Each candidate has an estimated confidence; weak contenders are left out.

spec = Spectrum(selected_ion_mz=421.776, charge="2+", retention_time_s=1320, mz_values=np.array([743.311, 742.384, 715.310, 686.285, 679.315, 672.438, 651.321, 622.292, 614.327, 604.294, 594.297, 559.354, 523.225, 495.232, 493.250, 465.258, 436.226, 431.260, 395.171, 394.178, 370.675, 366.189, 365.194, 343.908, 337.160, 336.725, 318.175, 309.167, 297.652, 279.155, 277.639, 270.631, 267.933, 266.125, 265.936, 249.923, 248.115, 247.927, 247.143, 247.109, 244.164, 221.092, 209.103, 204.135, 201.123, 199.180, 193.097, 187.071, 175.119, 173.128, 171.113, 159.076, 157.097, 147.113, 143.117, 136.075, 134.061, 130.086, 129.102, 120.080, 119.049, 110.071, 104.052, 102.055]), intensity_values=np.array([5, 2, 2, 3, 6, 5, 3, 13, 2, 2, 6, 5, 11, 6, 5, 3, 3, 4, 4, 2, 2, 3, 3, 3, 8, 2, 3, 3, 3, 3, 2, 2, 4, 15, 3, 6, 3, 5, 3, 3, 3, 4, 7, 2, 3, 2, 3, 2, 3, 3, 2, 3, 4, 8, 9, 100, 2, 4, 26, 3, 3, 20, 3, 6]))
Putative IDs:
- GLIKLNGK	90%
Monoisotopic mass: 841.5385 Da
Bonds covered: 6 of 7
Fragment assignments:
147.11,y1
204.14,y2
318.18,y3
431.26,y4
559.35,y5
672.44,y6
336.73,y6(2+)
171.11,b2
129.10,y1-18
130.09,y1-17
143.12,a2

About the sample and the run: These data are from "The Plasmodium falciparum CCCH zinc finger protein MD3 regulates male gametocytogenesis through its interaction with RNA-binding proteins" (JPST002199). The proteins had been digested by trypsin. Precursor fragmentation: HCD.